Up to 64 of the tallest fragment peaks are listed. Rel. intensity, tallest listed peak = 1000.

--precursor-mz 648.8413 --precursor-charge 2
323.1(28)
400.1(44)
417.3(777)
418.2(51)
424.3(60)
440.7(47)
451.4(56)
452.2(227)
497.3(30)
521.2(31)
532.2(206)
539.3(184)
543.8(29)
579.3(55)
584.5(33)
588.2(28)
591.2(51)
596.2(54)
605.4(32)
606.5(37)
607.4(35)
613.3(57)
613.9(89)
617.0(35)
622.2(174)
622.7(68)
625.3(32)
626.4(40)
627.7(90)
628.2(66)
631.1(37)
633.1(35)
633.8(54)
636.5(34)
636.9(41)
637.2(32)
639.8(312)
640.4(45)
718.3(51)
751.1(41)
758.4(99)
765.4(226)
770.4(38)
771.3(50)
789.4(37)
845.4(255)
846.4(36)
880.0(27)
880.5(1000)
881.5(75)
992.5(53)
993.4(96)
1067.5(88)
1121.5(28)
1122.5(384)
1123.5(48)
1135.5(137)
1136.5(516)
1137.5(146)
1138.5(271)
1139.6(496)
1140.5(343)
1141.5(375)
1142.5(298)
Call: [TMTpro]-FSPEDLER
Confidence: very high, 99%
PTMs: a TMTpro tag on the N-terminus; Elemental formula: C51[13C]7H90N12[15N]2O19; Mass error: -0.1 ppm; Explained intensity: 48%; Backbone bonds with an ion: 7 of 7; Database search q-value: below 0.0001; Residues the ladder does not order: none
Ions assigned:
| m/z | ion |
|---|---|
| 880.5 | b5 |
| 417.3 | y3 |
| 1122.5 | b7 |
| 639.8 | precursor-H2O²⁺ |
| 845.4 | y7 |
| 452.2 | b1 |
| 765.4 | b4 |
| 532.2 | y4 |
| 539.3 | b2 |
| 758.4 | y6 |
| 993.4 | b6 |
| 881.5 | b5 isotope |
| 424.3 | a1 |
| 418.2 | y3 isotope |
| 1123.5 | b7 isotope |
| 400.1 | y3-NH3 |
| 846.4 | y7 isotope |
| 636.5 | b3 |
| 521.2 | b2-H2O |

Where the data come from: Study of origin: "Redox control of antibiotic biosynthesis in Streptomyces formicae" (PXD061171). The sample analysed here came from Streptomyces formicae. Sample conditions: material: whole-cell biomass; medium: SFM agar; time: 5 days growth. The protein sample was treated with trypsin for digestion. Acquisition details: instrument Orbitrap Eclipse, fragmentation CID. Expect fragment mass errors of up to 0.5 m/z.